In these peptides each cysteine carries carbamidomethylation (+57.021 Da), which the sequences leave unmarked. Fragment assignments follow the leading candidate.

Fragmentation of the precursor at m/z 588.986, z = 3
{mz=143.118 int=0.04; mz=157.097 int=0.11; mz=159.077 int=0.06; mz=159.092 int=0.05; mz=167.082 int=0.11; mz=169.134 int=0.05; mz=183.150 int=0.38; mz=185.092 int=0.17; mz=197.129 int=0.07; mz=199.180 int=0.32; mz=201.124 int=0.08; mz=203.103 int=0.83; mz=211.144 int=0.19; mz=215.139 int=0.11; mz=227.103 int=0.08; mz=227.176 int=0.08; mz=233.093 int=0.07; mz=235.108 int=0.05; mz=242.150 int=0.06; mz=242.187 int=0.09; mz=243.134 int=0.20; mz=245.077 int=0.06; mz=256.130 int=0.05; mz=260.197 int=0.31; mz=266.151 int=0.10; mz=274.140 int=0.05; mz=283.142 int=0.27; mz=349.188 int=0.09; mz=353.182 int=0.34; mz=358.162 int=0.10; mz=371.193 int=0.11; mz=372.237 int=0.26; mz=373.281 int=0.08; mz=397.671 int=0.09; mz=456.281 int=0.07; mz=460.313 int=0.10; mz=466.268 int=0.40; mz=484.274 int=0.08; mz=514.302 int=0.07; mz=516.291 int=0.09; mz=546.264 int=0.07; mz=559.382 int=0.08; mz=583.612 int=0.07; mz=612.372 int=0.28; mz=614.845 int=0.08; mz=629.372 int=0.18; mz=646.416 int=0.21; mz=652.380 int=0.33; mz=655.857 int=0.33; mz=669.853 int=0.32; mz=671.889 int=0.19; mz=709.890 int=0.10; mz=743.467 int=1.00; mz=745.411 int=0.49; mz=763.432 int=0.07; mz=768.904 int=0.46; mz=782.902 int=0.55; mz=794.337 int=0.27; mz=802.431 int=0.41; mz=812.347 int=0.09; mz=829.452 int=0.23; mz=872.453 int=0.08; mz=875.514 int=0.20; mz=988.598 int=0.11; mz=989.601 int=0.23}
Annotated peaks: 260.197 (y_2); 373.281 (y_3); 460.313 (y_4); 559.382 (y_5); 646.416 (y_6); 743.467 (y_7); 372.237 (y_7++); 243.134 (b_2); 358.162 (b_3); 812.347 (b_7); 242.187 (y_2-H2O); 794.337 (b_7-H2O); 215.139 (a_2); 256.130 (int SVS-H2O); 274.140 (int SVS); 371.193 (int PSVS); 484.274 (int PSVSL); 612.372 (int PSVSLK)
Rank 1: LEDFYGSPIPSVSLKL (0.99)
Modified residues: none
Molecular formula: C83H129N17O25
Calculated monoisotopic mass: 1763.9346 Da
Bond coverage: 9 of 15
From protein: Adhesion G protein-coupled receptor E5 (Adgre5, Q9Z0M6)
Protein positions: 426-441
Taxon: Mus musculus
Neutral mass: 1763.936 Da

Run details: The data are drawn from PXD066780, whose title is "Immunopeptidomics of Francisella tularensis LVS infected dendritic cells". The spectra come from peptides that were not subjected to protease digestion. Instrument: Q Exactive.